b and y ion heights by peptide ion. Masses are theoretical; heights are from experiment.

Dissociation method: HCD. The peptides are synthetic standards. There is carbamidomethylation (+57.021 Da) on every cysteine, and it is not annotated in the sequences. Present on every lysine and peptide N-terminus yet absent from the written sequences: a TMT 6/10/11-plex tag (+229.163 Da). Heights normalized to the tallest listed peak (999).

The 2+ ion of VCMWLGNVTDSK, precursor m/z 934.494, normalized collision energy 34
mz:329.239; rel_int:360; assignment:b1
mz:376.276; rel_int:170; assignment:y1
mz:463.308; rel_int:999; assignment:y2
mz:489.269; rel_int:260; assignment:b2
mz:578.335; rel_int:110; assignment:y3
mz:620.310; rel_int:330; assignment:b3
mz:679.382; rel_int:240; assignment:y4
mz:690.363; rel_int:30; assignment:y10 2+
mz:806.389; rel_int:390; assignment:b4
mz:892.494; rel_int:100; assignment:y6
mz:919.473; rel_int:320; assignment:b5
mz:949.515; rel_int:440; assignment:y7
mz:976.495; rel_int:80; assignment:b6
mz:1062.599; rel_int:210; assignment:y8
mz:1090.537; rel_int:110; assignment:b7
mz:1189.606; rel_int:80; assignment:b8
mz:1248.679; rel_int:110; assignment:y9
mz:1290.654; rel_int:30; assignment:b9
mz:1379.719; rel_int:50; assignment:y10
mz:1405.681; rel_int:150; assignment:b10
mz:1539.750; rel_int:80; assignment:y11

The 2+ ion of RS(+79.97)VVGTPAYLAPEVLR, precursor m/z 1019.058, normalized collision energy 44
mz:175.119; rel_int:999; assignment:y1
mz:288.203; rel_int:140; assignment:y2
mz:386.271; rel_int:420; assignment:b1
mz:387.271; rel_int:400; assignment:y3
mz:539.286; rel_int:90; assignment:b8 2+
mz:613.367; rel_int:250; assignment:y5
mz:620.818; rel_int:40; assignment:b9 2+
mz:684.404; rel_int:140; assignment:y6
mz:797.488; rel_int:100; assignment:y7
mz:808.428; rel_int:20; assignment:b5
mz:960.551; rel_int:70; assignment:y8
mz:1031.588; rel_int:40; assignment:y9
mz:1128.641; rel_int:240; assignment:y10
mz:1229.689; rel_int:30; assignment:y11
mz:1286.710; rel_int:130; assignment:y12
mz:1385.779; rel_int:60; assignment:y13
mz:1484.847; rel_int:40; assignment:y14

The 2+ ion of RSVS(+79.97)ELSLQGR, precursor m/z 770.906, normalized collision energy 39
mz:175.119; rel_int:999; assignment:y1
mz:232.140; rel_int:180; assignment:y2
mz:360.199; rel_int:140; assignment:y3
mz:386.271; rel_int:500; assignment:b1
mz:560.315; rel_int:160; assignment:y5
mz:572.372; rel_int:140; assignment:b3
mz:673.399; rel_int:490; assignment:y6
mz:802.442; rel_int:100; assignment:y7

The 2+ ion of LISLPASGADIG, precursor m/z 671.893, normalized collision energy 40
mz:189.123; rel_int:70; assignment:y2
mz:343.254; rel_int:270; assignment:b1
mz:456.338; rel_int:290; assignment:b2
mz:543.370; rel_int:759; assignment:b3
mz:656.454; rel_int:999; assignment:b4
mz:753.507; rel_int:40; assignment:b5
mz:824.544; rel_int:150; assignment:b6
mz:911.576; rel_int:40; assignment:b7
mz:968.598; rel_int:30; assignment:b8
mz:1039.635; rel_int:10; assignment:b9
mz:1154.662; rel_int:70; assignment:b10

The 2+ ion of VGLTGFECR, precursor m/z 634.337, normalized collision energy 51
mz:175.119; rel_int:709; assignment:y1
mz:329.239; rel_int:420; assignment:b1
mz:335.150; rel_int:609; assignment:y2
mz:386.260; rel_int:999; assignment:b2
mz:464.192; rel_int:40; assignment:y3
mz:499.344; rel_int:390; assignment:b3
mz:600.392; rel_int:340; assignment:b4
mz:611.261; rel_int:30; assignment:y4
mz:657.413; rel_int:340; assignment:b5
mz:668.282; rel_int:80; assignment:y5
mz:769.330; rel_int:40; assignment:y6
mz:939.435; rel_int:30; assignment:y8